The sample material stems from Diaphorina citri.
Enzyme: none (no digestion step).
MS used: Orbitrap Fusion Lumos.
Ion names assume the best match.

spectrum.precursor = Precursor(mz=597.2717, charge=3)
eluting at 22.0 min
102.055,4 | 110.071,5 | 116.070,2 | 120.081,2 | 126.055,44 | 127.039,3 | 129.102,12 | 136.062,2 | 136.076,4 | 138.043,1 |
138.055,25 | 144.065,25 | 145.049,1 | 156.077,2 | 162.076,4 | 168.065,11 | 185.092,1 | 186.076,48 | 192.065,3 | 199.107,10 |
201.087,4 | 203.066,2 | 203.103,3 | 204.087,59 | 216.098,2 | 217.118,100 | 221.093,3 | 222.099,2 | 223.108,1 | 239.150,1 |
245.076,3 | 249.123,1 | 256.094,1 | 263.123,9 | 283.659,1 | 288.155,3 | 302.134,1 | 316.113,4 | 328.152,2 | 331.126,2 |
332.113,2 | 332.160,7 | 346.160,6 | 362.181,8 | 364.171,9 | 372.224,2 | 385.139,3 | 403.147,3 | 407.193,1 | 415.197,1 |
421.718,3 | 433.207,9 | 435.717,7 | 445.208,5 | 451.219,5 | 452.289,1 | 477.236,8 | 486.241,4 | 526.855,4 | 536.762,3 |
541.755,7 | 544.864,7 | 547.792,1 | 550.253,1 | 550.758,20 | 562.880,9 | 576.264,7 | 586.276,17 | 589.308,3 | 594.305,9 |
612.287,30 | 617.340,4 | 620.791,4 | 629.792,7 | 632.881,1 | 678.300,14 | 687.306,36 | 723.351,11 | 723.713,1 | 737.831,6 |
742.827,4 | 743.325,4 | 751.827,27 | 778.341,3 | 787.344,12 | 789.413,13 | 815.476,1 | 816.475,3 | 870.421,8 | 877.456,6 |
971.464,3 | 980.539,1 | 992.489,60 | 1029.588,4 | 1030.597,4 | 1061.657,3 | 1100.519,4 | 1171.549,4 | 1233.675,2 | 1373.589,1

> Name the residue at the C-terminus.
Threonine (T)

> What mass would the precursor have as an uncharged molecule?
Evaluating 3 × (m/z − 1.00728) gives 1788.793 Da.

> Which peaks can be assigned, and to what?
217.12  y2 +PT
288.16  y3 +A
594.31  b5
723.35  b6 +E
362.18  b6²⁺
870.42  b7 +F
435.72  b7²⁺
971.46  b8 +T
486.24  b8²⁺
1100.52  b9 +E
550.76  b9²⁺
1171.55  b10 +A
586.28  b10²⁺
629.79  b11²⁺ +S
1373.59  b12 +D
687.31  b12²⁺
751.83  b13²⁺ +E
787.34  b14²⁺ +A
102.06  y1-H2O
199.11  y2-H2O
239.15  b2-NH3
120.08  b2-NH3²⁺
477.24  b8-H2O²⁺
541.76  b9-H2O²⁺
620.79  b11-H2O²⁺
678.30  b12-H2O²⁺
742.83  b13-H2O²⁺
743.33  b13-NH3²⁺
778.34  b14-H2O²⁺
302.13  int(TEA)
316.11  int(DEA)
403.15  int(EASD)
110.07  immonium H

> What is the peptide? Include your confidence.
VRNSHEFTEASDEAPT
Certainty: confident

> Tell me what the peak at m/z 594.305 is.
The peak at m/z 594.305 belongs to b5, i.e. the first 5 residues (VRNSH), charge 1+.

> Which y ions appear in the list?
y2 and y3.

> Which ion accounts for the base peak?
The peak at m/z 217.118 is assigned to y2, which represents the last 2 residues (PT), charge 1+.